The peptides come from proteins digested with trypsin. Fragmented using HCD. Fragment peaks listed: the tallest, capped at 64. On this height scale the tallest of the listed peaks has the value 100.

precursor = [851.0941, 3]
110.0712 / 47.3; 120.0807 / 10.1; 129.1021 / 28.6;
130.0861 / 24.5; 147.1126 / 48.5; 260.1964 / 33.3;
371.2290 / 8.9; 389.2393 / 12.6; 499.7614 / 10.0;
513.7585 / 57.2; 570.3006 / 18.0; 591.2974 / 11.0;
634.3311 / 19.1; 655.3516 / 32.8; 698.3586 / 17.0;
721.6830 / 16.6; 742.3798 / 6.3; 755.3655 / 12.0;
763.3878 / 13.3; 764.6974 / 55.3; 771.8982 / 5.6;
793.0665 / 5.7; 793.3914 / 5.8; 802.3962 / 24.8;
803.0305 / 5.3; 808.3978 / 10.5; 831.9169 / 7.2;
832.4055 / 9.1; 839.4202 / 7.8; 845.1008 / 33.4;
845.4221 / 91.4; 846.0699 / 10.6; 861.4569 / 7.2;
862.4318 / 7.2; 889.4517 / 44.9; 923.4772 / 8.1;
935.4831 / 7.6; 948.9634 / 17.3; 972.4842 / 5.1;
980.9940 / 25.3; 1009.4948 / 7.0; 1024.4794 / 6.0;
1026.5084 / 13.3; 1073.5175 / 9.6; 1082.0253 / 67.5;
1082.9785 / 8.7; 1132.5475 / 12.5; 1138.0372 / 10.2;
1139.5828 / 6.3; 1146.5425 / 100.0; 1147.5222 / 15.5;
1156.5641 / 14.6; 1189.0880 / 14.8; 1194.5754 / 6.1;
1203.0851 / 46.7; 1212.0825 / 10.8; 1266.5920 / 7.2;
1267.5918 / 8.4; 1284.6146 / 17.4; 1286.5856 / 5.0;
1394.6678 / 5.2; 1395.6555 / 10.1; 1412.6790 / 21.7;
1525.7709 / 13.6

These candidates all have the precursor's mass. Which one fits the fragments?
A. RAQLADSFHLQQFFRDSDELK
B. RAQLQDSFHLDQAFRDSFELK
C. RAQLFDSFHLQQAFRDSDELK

Final answer: A, RAQLADSFHLQQFFRDSDELK.

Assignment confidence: 0.99
Fragment ions: {"1146.5425": "b19^2+", "845.4221": "b14^2+", "1082.0253": "b18^2+", "513.7585": "b9^2+", "147.1126": "y1", "110.0712": "immonium H", "1203.0851": "b20^2+", "889.4517": "b8", "260.1964": "y2", "655.3516": "b6", "129.1021": "y1-H2O", "980.9940": "b16^2+", "130.0861": "y1-NH3", "1412.6790": "y11", "634.3311": "b11^2+", "570.3006": "b10^2+", "1284.6146": "y10", "948.9634": "y15^2+", "698.3586": "b12^2+", "1189.0880": "y20-H2O^2+", "1156.5641": "y9", "1525.7709": "y12", "1026.5084": "b9", "763.3878": "y12^2+", "389.2393": "y3", "591.2974": "y5", "1138.0372": "b19-NH3^2+", "1395.6555": "y11-NH3", "120.0807": "immonium F", "1073.5175": "b18-NH3^2+", "371.2290": "y3-H2O", "1267.5918": "y10-NH3", "923.4772": "b15^2+", "831.9169": "y13^2+", "861.4569": "a8", "862.4318": "y7", "1009.4948": "y8", "742.3798": "b7", "1194.5754": "b20-NH3^2+", "771.8982": "b13^2+", "1394.6678": "y11-H2O", "972.4842": "b16-NH3^2+"}